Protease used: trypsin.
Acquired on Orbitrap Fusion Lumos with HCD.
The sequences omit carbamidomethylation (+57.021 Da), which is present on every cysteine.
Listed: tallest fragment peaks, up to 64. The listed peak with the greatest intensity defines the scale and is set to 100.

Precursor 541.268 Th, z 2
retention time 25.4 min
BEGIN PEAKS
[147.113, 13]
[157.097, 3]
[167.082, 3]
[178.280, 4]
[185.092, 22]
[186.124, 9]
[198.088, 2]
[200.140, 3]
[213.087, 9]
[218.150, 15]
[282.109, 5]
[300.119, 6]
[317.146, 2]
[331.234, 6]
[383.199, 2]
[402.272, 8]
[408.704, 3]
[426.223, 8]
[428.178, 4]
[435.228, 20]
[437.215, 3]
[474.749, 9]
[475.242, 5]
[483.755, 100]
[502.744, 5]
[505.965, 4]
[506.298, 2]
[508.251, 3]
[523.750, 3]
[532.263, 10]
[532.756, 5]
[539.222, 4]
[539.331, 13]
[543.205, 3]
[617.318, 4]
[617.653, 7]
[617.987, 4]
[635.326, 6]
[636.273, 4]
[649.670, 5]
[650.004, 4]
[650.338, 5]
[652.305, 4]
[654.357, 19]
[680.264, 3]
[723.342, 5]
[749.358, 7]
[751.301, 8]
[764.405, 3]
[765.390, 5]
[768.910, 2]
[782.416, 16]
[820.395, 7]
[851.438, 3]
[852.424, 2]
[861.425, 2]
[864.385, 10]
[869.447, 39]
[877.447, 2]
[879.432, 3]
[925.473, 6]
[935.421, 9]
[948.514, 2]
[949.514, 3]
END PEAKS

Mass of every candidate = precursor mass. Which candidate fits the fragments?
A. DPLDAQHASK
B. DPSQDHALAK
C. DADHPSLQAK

B, i.e. DPSQDHALAK. Looking at matched b and y ions, we get 6 for A, 18 for B and 5 for C.

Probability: 0.99
Fragment assignments:
147.113 → y1
218.150 → y2
331.234 → y3
402.272 → y4
539.331 → y5
654.357 → y6
782.416 → y7
869.447 → y8
435.228 → y8++
483.755 → y9++
213.087 → b2
300.119 → b3
428.178 → b4
543.205 → b5
680.264 → b6
751.301 → b7
864.385 → b8
935.421 → b9
200.140 → y2-H2O
764.405 → y7-H2O
765.390 → y7-NH3
383.199 → y7-NH3++
851.438 → y8-H2O
852.424 → y8-NH3
426.223 → y8-H2O++
474.749 → y9-H2O++
475.242 → y9-NH3++
282.109 → b3-H2O
185.092 → a2
532.263 → precursor-H2O++
532.756 → precursor-NH3++
437.215 → internal DHAL
636.273 → internal PSQDHA